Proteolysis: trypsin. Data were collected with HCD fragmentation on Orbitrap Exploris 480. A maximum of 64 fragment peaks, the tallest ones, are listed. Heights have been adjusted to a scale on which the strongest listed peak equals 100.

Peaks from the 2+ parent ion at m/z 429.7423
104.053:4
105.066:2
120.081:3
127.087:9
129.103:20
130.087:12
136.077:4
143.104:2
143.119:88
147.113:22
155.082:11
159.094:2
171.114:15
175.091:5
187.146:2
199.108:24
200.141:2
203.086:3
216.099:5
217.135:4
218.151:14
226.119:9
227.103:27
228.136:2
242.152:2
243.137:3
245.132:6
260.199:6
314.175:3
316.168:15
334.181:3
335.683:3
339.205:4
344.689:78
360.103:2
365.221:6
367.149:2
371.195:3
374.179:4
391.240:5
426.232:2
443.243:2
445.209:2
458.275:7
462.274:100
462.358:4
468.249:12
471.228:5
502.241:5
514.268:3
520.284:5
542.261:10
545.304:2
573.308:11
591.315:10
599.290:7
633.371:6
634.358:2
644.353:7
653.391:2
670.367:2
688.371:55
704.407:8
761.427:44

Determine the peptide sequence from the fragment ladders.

The precursor has m/z 429.7423 and charge 2+, which gives a neutral mass of 857.470 Da.

The y ladder begins at 19.018 (water plus a proton) and is read from the C-terminus:
y1 147.113: +128.095 = K
y2 218.151: +71.038 = A
y3 365.221: +147.070 = F
y4 462.274: +97.053 = P
y5 591.315: +129.041 = E
y6 688.371: +97.056 = P
Difference between MH+ and the last y ion: 170.11 = maybe A + V, or G + L/I; order not shown

These singly charged ions give only part of the sequence: [170.11 Da]PEPFAK.

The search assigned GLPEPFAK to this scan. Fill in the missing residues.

Gap 170.11 -> GL (170.106)
The peptide's calculated mass is 857.465 Da.

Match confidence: 0.99
Peak assignments: {"147.113": "y1", "218.151": "y2", "365.221": "y3", "462.274": "y4", "591.315": "y5", "688.371": "y6", "344.689": "y6++", "171.114": "b2", "129.103": "y1-H2O", "130.087": "y1-NH3", "200.141": "y2-H2O", "573.308": "y5-H2O", "335.683": "y6-H2O++", "143.119": "a2", "199.108": "internal PE-CO", "217.135": "internal PF-CO", "227.103": "internal PE", "245.132": "internal PF", "316.168": "internal PFA", "445.209": "internal EPFA", "471.228": "internal PEPF", "542.261": "internal PEPFA", "120.081": "Imm-F"}